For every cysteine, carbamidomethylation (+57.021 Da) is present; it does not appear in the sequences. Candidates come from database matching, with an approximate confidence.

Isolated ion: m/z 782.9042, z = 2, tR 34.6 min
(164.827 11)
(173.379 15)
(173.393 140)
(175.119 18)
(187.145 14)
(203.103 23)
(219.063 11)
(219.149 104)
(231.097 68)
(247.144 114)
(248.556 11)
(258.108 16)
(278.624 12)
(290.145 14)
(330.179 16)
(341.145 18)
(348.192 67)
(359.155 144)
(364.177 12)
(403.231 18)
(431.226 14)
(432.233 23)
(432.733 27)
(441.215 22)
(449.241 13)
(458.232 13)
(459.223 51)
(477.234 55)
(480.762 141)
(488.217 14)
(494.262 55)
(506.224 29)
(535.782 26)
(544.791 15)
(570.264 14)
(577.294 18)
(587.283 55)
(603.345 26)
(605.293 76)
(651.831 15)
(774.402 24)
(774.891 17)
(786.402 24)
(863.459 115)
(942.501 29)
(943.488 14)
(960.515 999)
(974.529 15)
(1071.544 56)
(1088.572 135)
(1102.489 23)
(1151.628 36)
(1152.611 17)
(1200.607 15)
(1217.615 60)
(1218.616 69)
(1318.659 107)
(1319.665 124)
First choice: FVTEQPPYSLLDR
ID confidence: very strong, 99%
Next best: none in contention
Chemical formula: C72H109N17O22 | Bonds covered: 9 of 12 | Taxon: Ferrimicrobium acidiphilum | Stretches of unproven order: F1-V2, P7-Y8, S9-L10
Explained peaks: y1 = 175.119; y2 = 290.145; y3 = 403.231; y5 = 603.345; y7 = 863.459; y7 2+ = 432.233; y8 = 960.515; y8 2+ = 480.762; y9 = 1088.572; y9 2+ = 544.791; y10 = 1217.615; y11 = 1318.659; b2 = 247.144; b3 = 348.192; b4 = 477.234; b5 = 605.293; y8-H2O = 942.501; y8-NH3 = 943.488; y9-NH3 = 1071.544; y9-H2O 2+ = 535.782; b3-H2O = 330.179; b4-H2O = 459.223; b5-H2O = 587.283; a2 = 219.149; a4 = 449.241; a5 = 577.294; internal-TE-CO = 203.103; internal-TE = 231.097; internal-EQ = 258.108; internal-TEQ-H2O = 341.145; internal-TEQ = 359.155; y10 isotope = 1218.616; y11 isotope = 1319.665

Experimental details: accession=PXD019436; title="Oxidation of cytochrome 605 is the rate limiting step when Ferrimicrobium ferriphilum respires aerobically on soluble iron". The biological source of the sample is Ferrimicrobium acidiphilum DSM 19497. The sample: run type: fraction series; strain: DSM 19497; material: cells; fraction: basic reverse phase fraction 11. Cleaved with trypsin. Mass spectrometer Orbitrap Fusion, fragmentation HCD.